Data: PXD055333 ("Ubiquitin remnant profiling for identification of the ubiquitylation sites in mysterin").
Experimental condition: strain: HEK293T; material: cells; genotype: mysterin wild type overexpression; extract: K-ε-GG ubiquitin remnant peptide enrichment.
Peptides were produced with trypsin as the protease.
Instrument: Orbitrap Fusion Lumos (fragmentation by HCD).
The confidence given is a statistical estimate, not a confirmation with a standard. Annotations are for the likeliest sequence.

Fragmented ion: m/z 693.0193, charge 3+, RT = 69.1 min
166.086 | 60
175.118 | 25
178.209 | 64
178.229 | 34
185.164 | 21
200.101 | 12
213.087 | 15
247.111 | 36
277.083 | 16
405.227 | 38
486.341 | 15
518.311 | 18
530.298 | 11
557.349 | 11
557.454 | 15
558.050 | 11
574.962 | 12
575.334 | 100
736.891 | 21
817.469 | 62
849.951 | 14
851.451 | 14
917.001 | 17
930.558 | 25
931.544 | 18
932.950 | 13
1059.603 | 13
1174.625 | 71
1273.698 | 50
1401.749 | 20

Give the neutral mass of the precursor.
It comes to 2076.036 Da, via (m/z − 1.00728) × 3.

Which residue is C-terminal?
R, that is, arginine.

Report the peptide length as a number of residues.
17 residues long.

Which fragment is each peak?
- 175.118: y1 +R
- 405.227: y3 +MV
- 518.311: y4 +I
- 575.334: y5 +G
- 817.469: y6 +K(gg)
- 930.558: y7 +L
- 1059.603: y8 +E
- 530.298: y8(2+)
- 1174.625: y9 +D
- 1273.698: y10 +V
- 1401.749: y11 +Q
- 736.891: y12(2+) +A
- 851.451: y14(2+) +TQ
- 247.111: b2 +VM(ox)
- 200.101: internal-QA
- 277.083: internal-M(ox)E

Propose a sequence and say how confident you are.
VM(ox)ETQAQVDELK(gg)GIMVR [high]

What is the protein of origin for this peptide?
Vesicle-associated membrane protein 7 (VAMP7, P51809), residues 126 to 142.